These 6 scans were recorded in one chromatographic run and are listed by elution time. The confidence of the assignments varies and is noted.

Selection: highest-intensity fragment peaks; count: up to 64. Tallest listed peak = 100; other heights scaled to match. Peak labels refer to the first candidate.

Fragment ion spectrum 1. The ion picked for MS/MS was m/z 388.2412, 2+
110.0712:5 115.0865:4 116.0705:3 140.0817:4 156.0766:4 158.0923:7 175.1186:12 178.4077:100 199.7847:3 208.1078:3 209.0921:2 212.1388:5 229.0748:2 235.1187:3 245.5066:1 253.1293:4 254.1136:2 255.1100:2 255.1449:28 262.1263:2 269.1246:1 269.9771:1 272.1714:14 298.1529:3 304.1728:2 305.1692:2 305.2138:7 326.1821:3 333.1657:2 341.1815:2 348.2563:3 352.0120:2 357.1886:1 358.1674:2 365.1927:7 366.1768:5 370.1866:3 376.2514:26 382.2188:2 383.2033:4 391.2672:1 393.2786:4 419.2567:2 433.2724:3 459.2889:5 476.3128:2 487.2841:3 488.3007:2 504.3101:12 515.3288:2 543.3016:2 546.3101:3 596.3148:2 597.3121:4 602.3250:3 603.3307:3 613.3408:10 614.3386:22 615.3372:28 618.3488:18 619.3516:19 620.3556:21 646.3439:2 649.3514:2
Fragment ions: none
Hits: none found
Observed mass: 774.468 Da

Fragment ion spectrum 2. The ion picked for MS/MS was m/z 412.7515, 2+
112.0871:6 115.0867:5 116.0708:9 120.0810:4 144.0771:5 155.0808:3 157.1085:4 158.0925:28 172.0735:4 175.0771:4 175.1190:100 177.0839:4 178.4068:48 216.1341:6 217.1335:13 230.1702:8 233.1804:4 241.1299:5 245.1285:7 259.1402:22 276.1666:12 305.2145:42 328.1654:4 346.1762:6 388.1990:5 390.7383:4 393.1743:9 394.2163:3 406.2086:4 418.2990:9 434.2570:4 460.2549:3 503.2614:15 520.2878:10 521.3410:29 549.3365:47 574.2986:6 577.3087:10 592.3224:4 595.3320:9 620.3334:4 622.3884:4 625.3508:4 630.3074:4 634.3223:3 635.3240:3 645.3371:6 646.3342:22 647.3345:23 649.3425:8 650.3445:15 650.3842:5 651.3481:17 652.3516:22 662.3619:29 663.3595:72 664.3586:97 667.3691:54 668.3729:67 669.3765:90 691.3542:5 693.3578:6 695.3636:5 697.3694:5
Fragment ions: none
Hits: unidentified
Observed mass: 823.488 Da

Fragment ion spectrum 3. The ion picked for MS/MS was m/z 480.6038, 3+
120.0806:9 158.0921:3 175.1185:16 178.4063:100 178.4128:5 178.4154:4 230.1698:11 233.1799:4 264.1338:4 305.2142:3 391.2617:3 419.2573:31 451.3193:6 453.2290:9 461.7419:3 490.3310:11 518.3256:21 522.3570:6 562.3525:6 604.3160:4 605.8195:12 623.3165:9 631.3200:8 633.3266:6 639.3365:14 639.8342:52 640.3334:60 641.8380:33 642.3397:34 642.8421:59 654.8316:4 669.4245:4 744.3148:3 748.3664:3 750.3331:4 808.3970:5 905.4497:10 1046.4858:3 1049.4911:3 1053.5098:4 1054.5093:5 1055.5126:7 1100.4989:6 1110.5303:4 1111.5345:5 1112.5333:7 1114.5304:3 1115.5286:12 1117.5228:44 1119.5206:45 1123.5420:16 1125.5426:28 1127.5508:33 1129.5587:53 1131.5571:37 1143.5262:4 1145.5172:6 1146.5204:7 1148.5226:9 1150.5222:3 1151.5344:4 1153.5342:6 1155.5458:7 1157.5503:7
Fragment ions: none
Hits: no peptide assigned
Observed mass: 1438.790 Da

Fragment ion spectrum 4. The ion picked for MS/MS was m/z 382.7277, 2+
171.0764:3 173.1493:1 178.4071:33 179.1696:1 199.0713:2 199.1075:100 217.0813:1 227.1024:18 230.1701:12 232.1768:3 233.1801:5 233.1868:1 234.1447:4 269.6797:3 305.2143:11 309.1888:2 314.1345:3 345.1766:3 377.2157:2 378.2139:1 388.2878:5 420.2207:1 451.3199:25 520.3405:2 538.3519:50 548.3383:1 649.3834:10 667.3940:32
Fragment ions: none
Hits: unidentified
Observed mass: 763.441 Da

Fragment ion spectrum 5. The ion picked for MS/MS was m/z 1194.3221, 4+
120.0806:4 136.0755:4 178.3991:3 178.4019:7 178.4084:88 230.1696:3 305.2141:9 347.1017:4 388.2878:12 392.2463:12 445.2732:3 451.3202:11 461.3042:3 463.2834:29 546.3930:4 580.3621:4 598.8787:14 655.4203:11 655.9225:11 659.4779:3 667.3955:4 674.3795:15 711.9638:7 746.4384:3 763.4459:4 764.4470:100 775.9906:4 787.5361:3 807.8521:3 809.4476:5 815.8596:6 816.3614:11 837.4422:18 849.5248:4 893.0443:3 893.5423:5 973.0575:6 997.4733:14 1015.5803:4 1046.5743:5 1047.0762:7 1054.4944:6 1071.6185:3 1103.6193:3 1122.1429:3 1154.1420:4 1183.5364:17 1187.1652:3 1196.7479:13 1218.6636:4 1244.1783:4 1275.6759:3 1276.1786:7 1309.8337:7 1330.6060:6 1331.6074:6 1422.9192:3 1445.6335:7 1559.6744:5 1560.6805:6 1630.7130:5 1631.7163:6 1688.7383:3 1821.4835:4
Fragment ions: none
Hits: none found
Observed mass: 4773.259 Da

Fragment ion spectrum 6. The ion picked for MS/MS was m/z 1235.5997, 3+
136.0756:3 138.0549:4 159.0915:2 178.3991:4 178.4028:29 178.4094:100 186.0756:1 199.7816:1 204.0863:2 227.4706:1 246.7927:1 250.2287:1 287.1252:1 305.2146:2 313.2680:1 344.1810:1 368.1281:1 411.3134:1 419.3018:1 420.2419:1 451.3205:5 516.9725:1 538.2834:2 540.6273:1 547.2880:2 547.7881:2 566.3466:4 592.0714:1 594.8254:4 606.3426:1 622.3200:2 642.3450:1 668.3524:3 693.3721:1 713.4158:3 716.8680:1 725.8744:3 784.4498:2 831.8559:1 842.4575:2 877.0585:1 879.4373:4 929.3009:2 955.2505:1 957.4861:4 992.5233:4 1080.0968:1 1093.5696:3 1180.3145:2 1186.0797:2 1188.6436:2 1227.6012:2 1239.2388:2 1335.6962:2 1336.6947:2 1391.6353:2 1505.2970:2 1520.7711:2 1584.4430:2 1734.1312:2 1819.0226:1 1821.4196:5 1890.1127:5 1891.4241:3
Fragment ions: none
Hits: no confident match
Observed mass: 3703.777 Da

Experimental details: Sample: Homo sapiens. The study tests whether degrading MDM2 (KTX-049, KT-253) activates p53 more potently than inhibiting it (DS-3032) in Merkel cell carcinoma. In this dataset, virus-positive MCC cell lines MKL-1 and WaGa were treated in triplicate with DMSO, KTX-049 or DS-3032 for 1 or 24 h. Their proteomes were profiled by TMT multiplexing, with each run being one fraction of a cell-line plex. Digestion enzyme: trypsin. Precursors were fragmented using HCD; instrument: Orbitrap Fusion Lumos.